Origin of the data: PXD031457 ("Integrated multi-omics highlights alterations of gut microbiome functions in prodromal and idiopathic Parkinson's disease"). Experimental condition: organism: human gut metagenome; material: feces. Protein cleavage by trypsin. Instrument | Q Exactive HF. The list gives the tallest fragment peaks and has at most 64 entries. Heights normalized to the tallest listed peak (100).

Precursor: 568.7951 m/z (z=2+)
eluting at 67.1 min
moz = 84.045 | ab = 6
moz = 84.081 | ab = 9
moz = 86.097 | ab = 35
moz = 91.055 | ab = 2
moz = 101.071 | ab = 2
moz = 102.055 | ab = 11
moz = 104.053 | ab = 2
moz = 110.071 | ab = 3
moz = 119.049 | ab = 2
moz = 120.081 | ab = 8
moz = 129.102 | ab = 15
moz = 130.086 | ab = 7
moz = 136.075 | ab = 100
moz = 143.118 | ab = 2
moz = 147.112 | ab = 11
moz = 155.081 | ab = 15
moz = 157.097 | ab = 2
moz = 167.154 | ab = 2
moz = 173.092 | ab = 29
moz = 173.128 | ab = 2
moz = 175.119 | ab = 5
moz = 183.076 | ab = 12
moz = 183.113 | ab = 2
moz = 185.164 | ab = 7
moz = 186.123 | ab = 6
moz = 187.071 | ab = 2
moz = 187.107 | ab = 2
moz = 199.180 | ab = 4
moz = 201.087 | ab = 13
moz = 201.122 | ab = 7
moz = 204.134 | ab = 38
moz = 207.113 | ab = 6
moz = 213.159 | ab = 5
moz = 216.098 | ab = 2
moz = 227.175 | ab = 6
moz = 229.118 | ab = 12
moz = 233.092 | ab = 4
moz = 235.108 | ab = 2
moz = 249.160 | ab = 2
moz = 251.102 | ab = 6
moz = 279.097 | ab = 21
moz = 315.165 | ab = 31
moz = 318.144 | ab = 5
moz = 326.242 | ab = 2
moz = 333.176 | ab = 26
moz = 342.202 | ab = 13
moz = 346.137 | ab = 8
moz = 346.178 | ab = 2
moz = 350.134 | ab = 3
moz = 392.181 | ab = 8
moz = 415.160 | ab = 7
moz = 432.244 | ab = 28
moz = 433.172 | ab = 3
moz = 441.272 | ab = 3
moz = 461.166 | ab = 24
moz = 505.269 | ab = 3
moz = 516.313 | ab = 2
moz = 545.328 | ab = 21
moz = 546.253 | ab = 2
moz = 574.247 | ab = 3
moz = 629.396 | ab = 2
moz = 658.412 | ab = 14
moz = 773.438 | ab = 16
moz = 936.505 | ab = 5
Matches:
  EAYDLLVEGK, probability 99%
Chemical formula: C51H81N11O18
Calculated monoisotopic mass: 1135.5761 Da
Mass error: -0.4 ppm
Backbone bonds with an ion: 8 of 9
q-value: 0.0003
Neutral mass: 1135.576 Da
Stretches of unproven order: E1-A2
Peaks accounted for: 84.05 Imm-E-H2O, 84.08 Imm-K-NH3, 86.10 Imm-L/I, 102.06 a1+, 129.10 y1-H2O+, 130.09 y1-NH3+, 136.08 Imm-Y, 147.11 y1+, 173.09 a2+, 183.08 b2-H2O+, 185.16 internal LV-CO, 186.12 y2-H2O+, 187.07 internal EG, 187.11 y2-NH3+, 199.18 internal LL-CO, 201.09 b2+, 201.12 internal DL-CO, 204.13 y2+, 207.11 internal AY-CO, 213.16 internal LV, 227.18 internal LL, 229.12 internal DL, 235.11 internal AY, 251.10 internal YD-CO, 279.10 internal YD, 315.17 y3-H2O+, 326.24 internal LLV, 333.18 y3+, 342.20 internal DLL, 346.14 b3-H2O+, 350.13 internal AYD, 392.18 internal YDL, 432.24 y4+, 441.27 internal DLLV, 461.17 b4-H2O+, 545.33 y5+, 574.25 b5-H2O+, 658.41 y6+, 773.44 y7+, 936.51 y8+